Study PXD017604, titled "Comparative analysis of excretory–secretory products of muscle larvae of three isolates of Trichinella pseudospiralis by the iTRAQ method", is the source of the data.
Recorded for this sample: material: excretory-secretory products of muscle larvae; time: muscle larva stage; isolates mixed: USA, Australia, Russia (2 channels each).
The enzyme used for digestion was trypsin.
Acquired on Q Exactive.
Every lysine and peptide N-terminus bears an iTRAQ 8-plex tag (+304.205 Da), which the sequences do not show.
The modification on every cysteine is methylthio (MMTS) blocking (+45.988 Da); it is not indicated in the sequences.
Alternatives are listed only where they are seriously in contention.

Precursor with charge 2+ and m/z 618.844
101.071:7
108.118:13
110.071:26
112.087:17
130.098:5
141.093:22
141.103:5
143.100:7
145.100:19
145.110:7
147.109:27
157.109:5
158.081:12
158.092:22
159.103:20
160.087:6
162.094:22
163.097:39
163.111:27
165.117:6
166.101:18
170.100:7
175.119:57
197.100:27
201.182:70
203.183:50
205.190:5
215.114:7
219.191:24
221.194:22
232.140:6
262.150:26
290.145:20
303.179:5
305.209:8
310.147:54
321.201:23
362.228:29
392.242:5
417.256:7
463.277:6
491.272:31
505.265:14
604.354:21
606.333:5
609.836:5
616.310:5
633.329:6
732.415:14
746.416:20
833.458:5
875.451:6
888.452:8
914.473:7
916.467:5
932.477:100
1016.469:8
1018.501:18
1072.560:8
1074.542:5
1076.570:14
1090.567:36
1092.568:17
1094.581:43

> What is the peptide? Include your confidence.
GELQTTAGR [99%]

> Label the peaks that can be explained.
101.071 (imm(Q)); 112.087 (imm(R-NH3)); 157.109 (y1-H2O); 158.092 (y1-NH3); 175.119 (y1); 215.114 (y2-NH3); 232.140 (y2); 303.179 (y3); 305.209 (whole tag); 362.228 (b1); 463.277 (a2); 491.272 (b2); 505.265 (y5); 604.354 (b3); 609.836 (precursor-H2O^2+); 616.310 (y6-NH3); 633.329 (y6); 732.415 (b4); 746.416 (y7); 833.458 (b5); 875.451 (y8)

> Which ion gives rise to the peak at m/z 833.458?
m/z 833.458 is assigned as b5, that is, the first 5 residues (GELQT), charge 1+.